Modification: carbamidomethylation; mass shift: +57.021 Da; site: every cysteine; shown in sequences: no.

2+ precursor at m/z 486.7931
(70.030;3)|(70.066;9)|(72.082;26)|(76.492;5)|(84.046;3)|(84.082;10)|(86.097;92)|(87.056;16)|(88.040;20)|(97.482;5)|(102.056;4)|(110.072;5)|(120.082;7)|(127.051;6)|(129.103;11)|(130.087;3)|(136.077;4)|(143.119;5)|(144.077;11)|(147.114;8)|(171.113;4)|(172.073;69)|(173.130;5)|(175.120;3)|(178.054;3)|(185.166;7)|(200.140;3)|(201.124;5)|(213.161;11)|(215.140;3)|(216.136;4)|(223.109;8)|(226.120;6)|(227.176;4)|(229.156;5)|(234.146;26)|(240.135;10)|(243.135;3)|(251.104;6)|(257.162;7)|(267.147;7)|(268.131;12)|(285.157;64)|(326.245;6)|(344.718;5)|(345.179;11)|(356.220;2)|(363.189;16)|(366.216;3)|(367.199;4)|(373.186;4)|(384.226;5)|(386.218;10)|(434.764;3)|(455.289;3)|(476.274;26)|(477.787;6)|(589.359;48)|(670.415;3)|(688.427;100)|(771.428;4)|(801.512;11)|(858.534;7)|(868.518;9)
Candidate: NGIVLEISK [favoured] / NGIVLIESK [outside chance]
The peaks leave doubt about the order of one residue pair.
Measured neutral mass: 971.572 Da
Assignments, assuming the first:
y1: 147.114
y2: 234.146
y4: 476.274
y5: 589.359
y6: 688.427
y6^2: 344.718
y7: 801.512
y8: 858.534
b2: 172.073
b3: 285.157
b4: 384.226
y1-H2O: 129.103
y1-NH3: 130.087
y2-H2O: 216.136
y6-H2O: 670.415
b3-H2O: 267.147
b3-NH3: 268.131
b4-H2O: 366.216
b4-NH3: 367.199
a1: 87.056
a2: 144.077
a3: 257.162
parent-H2O^2: 477.787
int GI-CO: 143.119
int GI: 171.113
int IS-CO: 173.130
int IV-CO: 185.166
int IS: 201.124
int IV: 213.161
int LE-CO: 215.140
int LE: 243.135
int IVL: 326.245
int LEI: 356.220
int IVLE: 455.289
imm. V: 72.082
imm. E-H2O: 84.046
imm. K-NH3: 84.082
imm. L/I: 86.097
imm. E: 102.056

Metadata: The sample: organism: Montipora capitata; material: skeletal matrix; treatment: non-bleached. Enzyme: trypsin. For these measurements the instrument was Q Exactive and fragmentation was done by HCD.